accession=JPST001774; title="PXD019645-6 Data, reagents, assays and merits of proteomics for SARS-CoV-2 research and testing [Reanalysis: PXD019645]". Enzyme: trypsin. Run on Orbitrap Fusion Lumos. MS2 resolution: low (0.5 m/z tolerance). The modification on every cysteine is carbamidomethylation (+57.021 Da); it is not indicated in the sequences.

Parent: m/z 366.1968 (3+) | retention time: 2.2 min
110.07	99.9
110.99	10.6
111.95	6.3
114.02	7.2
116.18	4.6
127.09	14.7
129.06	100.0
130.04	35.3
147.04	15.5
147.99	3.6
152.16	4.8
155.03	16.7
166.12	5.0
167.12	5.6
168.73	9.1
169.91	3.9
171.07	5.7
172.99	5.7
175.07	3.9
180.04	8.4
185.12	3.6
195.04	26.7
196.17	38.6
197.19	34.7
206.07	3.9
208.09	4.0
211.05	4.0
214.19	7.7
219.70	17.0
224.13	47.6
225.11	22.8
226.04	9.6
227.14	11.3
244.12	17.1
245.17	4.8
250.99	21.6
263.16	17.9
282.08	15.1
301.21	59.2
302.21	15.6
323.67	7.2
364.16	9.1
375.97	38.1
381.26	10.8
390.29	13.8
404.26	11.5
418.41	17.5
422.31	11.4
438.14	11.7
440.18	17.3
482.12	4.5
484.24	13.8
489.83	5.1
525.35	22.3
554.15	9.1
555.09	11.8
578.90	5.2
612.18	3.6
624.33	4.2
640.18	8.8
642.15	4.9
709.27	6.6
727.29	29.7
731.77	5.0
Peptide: QLKSDSHGPK, confident, 99%
Modified residues: none
Intensity explained: 49%
Cleavages seen: 7 of 9
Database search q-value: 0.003
Peaks accounted for: 129.06 -> y1-H2O, 110.07 -> Imm-H, 301.21 -> y3, 224.13 -> b2-H2O, 727.29 -> y7, 525.35 -> y5, 263.16 -> y5^2+, 418.41 -> b8-H2O^2+, 440.18 -> b4-NH3, 244.12 -> y2, 219.70 -> y4^2+, 147.04 -> y1, 438.14 -> y4, 227.14 -> y2-NH3, 364.16 -> y7^2+, 640.18 -> y6, 709.27 -> y7-H2O